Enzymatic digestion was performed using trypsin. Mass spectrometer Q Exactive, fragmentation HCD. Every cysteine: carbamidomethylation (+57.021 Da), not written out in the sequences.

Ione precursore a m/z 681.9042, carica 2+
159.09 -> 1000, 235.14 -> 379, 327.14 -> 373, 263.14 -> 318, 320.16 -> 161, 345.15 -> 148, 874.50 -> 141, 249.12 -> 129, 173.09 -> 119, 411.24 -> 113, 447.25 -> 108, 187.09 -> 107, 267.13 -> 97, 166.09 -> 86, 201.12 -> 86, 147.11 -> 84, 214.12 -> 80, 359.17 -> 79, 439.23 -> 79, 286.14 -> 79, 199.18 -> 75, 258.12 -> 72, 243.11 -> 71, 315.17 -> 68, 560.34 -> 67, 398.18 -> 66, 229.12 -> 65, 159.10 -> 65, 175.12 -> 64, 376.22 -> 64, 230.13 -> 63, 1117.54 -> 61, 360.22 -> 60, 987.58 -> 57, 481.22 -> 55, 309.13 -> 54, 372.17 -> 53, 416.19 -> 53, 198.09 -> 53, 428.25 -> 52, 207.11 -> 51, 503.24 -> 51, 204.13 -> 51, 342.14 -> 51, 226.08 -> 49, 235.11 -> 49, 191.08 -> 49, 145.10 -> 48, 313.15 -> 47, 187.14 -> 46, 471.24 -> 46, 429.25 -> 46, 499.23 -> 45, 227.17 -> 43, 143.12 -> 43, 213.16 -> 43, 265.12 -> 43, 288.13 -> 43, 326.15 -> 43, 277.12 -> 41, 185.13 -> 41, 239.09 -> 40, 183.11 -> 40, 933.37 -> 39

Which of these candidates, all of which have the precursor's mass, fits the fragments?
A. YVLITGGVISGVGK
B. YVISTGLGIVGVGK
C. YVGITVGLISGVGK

Best fit: A
b and y ions matched: 9 for A, 6 for B and 7 for C.

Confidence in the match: 99%
Peak labels: 147.11 y1, 204.13 y2, 214.12 GGV internal, 235.14 a2, 263.14 b2, 315.17 TGGV internal, 360.22 y4, 376.22 b3, 429.25 y5-H2O, 447.25 y5, 560.34 y6, 874.50 y10, 987.58 y11